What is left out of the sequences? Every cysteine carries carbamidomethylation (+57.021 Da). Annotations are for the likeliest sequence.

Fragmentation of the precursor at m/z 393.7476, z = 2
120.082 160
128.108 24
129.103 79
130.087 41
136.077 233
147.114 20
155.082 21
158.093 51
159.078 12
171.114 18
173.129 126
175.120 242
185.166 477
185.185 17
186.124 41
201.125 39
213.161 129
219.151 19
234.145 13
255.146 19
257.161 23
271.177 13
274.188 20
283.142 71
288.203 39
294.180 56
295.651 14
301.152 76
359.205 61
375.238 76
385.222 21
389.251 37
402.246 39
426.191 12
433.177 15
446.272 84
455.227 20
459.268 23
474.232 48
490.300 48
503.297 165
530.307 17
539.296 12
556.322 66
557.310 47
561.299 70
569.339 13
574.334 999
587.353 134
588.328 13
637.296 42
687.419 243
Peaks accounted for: y(5) at 574.334, a(2) at 185.166, y(6) at 687.419, y(1) at 175.120, y(4) at 503.297, b(2) at 213.161, ATQ internal at 301.152, ATQ-H2O internal at 283.142, y(5)-H2O at 556.322, y(1)-NH3 at 158.093, y(5)-NH3 at 557.310, y(3) at 402.246, y(2)-NH3 at 257.161, y(3)-NH3 at 385.222, y(2) at 274.188
Best match: VLATQVR - 0.99
PTMs: none; Formula: C34H63N11O10; Matched intensity: 61%; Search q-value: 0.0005; Observed mass: 785.481 Da; Residues the ladder does not order: none

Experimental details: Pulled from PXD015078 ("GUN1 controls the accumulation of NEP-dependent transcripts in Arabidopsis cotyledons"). The sample was prepared from Arabidopsis thaliana. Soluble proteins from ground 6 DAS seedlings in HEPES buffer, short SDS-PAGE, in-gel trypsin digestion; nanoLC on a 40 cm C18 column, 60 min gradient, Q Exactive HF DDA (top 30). Sample conditions: strain: Col-0; genotype: wild type; material: seedlings (cotyledons); treatment: lincomycin; time: 6 days after sowing; extract: soluble protein fraction. Proteins were proteolysed with trypsin.